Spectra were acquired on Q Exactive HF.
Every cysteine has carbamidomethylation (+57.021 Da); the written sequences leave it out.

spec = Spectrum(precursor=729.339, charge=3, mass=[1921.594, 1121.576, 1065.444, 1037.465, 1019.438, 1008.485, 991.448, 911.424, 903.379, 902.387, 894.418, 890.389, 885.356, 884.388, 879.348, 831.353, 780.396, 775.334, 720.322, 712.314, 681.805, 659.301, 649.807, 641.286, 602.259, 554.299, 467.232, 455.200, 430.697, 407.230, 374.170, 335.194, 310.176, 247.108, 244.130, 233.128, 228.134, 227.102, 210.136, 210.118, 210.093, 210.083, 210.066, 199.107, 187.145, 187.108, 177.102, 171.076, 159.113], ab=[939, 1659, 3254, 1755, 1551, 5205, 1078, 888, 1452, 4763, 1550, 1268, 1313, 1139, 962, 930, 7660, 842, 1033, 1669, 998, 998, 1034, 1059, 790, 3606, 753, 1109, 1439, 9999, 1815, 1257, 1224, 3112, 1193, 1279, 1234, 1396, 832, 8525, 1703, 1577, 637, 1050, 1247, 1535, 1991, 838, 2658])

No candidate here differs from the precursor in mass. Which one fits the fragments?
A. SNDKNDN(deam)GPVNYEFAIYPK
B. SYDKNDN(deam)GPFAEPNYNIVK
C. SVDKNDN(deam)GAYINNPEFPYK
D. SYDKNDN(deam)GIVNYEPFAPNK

C, sequence SVDKNDN(deam)GAYINNPEFPYK. A count of matched b and y ions gives 2 for A, 0 for B, 12 for C and 0 for D.

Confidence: firm, 98%
Assignments:
310.18	y2
407.23	y3
554.30	y4
780.40	y6
1008.49	y8
1121.58	y9
187.11	b2
659.30	b6
831.35	b8
902.39	b9
1065.44	b10
890.39	b16^2+
991.45	y8-NH3
641.29	b6-H2O
884.39	b9-H2O
885.36	b9-NH3
159.11	a2
1037.47	a10
199.11	internal-PE-CO
227.10	internal-PE
228.13	internal-IN
244.13	internal-DK
374.17	internal-PEF
903.38	b9 iso1